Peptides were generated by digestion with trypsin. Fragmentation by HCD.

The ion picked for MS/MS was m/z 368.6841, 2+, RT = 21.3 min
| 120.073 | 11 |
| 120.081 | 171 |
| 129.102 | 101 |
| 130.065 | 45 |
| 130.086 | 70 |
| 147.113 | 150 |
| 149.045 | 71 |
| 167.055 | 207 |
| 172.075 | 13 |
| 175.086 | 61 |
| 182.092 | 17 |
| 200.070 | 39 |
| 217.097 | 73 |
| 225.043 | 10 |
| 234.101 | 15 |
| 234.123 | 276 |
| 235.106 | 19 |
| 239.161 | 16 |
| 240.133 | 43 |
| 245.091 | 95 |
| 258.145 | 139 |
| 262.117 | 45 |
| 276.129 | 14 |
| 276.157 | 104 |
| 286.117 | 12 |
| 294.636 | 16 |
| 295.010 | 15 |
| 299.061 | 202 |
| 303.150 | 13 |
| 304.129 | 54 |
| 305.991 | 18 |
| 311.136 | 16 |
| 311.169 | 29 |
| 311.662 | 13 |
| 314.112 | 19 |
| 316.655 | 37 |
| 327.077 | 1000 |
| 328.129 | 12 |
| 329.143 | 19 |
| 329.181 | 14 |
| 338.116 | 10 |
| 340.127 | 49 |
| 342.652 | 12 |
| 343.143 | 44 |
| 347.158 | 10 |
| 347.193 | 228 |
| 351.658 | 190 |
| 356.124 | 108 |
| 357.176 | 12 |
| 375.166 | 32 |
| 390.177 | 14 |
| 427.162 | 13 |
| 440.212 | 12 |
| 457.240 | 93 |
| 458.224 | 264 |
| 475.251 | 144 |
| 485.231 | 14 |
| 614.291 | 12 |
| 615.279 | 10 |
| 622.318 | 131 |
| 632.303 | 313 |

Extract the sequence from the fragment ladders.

Neutral mass 735.354 Da (precursor m/z 368.6841, 2+).

The y series goes from the C-terminus, and its starting value is water plus a proton (19.018):
y1 147.113: +128.095 = K
y2 276.157: +129.044 = E
y3 347.193: +71.036 = A
y4 475.251: +128.058 = Q
y5 622.318: +147.067 = F
MH+ exceeds the last y ion by 114.04, corresponding to N

b ions in order from the N-terminus, measured from a proton (1.007):
b2 262.117: +261.110 = a gap that could be F + N
b3 390.177: +128.060 = Q
Between the last b ion and the whole peptide (MH+ - H2O): 328.17 = a stretch that the mass alone does not identify

The sequence assigned to this spectrum is NFQAEK, and its computed mass is 735.355 Da.

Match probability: 99%
Matched peaks: {"120.08": "immonium F", "129.10": "y1-18", "130.09": "y1-17", "147.11": "y1", "234.12": "a2", "245.09": "b2-17", "258.15": "y2-18", "262.12": "b2", "276.16": "y2", "303.15": "y5-17^2", "311.14": "internal-QAE-18", "311.66": "y5^2", "329.14": "internal-QAE", "329.18": "y3-18", "347.19": "y3", "390.18": "b3", "457.24": "y4-18", "458.22": "y4-17", "475.25": "y4", "622.32": "y5"}